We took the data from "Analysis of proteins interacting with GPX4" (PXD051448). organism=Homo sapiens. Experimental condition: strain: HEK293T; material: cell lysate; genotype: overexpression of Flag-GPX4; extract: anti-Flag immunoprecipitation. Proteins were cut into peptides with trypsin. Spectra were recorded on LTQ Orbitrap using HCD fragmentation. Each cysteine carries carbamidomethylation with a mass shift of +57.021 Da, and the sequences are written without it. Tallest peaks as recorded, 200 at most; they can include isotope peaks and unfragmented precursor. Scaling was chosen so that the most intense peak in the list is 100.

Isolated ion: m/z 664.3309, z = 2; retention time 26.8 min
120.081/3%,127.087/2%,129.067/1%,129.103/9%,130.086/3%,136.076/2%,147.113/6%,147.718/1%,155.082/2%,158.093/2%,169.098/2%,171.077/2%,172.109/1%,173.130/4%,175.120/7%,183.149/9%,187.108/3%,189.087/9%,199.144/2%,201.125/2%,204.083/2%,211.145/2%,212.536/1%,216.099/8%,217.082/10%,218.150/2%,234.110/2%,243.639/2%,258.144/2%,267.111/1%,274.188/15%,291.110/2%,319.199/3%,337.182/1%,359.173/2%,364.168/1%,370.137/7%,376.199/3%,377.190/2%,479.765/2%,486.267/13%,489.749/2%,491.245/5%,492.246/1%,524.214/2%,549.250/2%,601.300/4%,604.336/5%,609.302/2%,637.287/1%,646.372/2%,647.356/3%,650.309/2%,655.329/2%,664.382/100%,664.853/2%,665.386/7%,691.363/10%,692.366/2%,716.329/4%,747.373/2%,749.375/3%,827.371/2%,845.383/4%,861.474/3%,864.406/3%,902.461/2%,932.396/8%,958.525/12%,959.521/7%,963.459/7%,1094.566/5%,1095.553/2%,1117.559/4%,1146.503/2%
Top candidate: SEH[Oxidation]PGLSIGDTAK 90%
Modifications: oxidation on H3
Mass error: +4.3 ppm
Bond coverage: 10 of 12
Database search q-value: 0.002
Neutral mass: 1326.647 Da
Order taken from the database: S1-E2, G9-D10
Interpreted peaks:
129.103: y1-18
130.086: y1-17
147.113: y1
189.087: a2
201.125: y2-17
217.082: b2
218.150: y2
258.144: int. GLS
319.199: y3
337.182: y7-18^2+
370.137: b3
479.765: y10^2+
491.245: y5
492.246: y5 isotope
524.214: b5
604.336: y6
609.302: a6
637.287: b6
655.329: precursor-18^2+
691.363: y7
692.366: y7 isotope
861.474: y9
958.525: y10
959.521: y10 isotope
1094.566: y11-17